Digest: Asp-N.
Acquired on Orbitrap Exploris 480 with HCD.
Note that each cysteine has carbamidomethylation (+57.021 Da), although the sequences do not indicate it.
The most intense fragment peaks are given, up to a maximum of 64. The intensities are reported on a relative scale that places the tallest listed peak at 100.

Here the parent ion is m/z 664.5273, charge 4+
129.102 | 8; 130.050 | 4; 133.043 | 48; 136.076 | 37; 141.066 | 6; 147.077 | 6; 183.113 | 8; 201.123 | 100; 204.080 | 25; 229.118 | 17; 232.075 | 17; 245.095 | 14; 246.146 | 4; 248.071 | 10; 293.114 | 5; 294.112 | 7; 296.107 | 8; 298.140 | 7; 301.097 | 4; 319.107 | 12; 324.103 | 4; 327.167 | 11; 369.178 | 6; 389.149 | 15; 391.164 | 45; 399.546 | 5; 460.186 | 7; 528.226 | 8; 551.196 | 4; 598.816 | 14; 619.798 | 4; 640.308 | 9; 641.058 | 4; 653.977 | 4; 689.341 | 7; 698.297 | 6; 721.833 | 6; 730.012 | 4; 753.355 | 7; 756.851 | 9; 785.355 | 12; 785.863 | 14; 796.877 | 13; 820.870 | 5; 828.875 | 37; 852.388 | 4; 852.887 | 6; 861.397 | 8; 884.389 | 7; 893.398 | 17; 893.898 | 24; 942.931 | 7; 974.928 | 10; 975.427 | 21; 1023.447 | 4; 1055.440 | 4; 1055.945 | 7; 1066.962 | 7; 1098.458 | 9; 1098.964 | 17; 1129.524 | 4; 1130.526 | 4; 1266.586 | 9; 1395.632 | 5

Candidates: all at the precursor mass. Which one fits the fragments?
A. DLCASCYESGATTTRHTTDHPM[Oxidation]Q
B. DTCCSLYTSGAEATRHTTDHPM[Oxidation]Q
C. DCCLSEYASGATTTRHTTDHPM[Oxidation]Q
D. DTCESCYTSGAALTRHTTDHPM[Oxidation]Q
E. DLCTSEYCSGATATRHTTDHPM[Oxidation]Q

Option: A; peptide: DLCASCYESGATTTRHTTDHPM[Oxidation]Q.

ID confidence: 99%
Assigned peaks:
130.05: y_1-NH3
133.04: Imm-C(cam)
136.08: Imm-Y
147.08: y_1
201.12: a_2
204.08: internal-CA-CO
229.12: b_2
232.08: internal-CA
245.10: internal-PM[Oxidation]
248.07: internal-SC
293.11: internal-YE
294.11: y_2
296.11: internal-CY-CO
301.10: internal-CAS-H2O
319.11: internal-CAS
324.10: internal-CY
327.17: y_3-CH4SO
389.15: b_3
391.16: y_3
460.19: b_4
528.23: y_4
753.36: y_14-CH4SO²⁺
756.85: y_13²⁺
785.36: y_14²⁺
785.86: y_14²⁺+i
796.88: y_15-CH4SO²⁺
828.88: y_15²⁺
861.40: y_16-CH4SO²⁺
884.39: y_16-H2O²⁺
893.40: y_16²⁺
893.90: y_16²⁺+i
942.93: y_17-CH4SO²⁺
974.93: y_17²⁺
975.43: y_17²⁺+i
1055.44: b_19-H2O²⁺
1055.95: b_19-H2O²⁺+i
1098.46: y_19²⁺
1098.96: y_19²⁺+i